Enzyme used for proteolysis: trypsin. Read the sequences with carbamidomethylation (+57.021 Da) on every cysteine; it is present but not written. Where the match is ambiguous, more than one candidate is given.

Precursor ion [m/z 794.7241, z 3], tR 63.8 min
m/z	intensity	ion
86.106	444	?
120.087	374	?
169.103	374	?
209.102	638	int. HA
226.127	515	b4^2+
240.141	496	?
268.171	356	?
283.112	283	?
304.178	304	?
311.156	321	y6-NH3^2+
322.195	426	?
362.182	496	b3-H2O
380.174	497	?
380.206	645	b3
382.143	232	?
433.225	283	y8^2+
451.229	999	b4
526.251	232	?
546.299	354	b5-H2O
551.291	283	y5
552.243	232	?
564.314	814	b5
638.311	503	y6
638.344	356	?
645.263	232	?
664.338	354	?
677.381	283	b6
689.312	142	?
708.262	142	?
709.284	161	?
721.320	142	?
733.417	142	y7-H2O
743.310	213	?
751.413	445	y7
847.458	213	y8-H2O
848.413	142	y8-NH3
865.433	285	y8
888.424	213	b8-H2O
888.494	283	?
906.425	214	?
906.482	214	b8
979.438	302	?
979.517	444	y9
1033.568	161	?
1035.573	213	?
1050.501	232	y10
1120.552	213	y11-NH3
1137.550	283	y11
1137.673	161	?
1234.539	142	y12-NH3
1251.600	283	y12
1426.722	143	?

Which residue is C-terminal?
Arginine, R.

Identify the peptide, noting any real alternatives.
1. EIHAIINDPQNSANNISTFAGR: very high, 99%

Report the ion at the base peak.
Identity of m/z 451.229: b4 - the first 4 residues (EIHA), charge 1+.

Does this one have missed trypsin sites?
No, none.

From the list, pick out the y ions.
y5, y6, y7, y8, y9, y10, y11 and y12.

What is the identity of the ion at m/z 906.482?
m/z 906.482 = b8; the first 8 residues (EIHAIIND), charge 1+.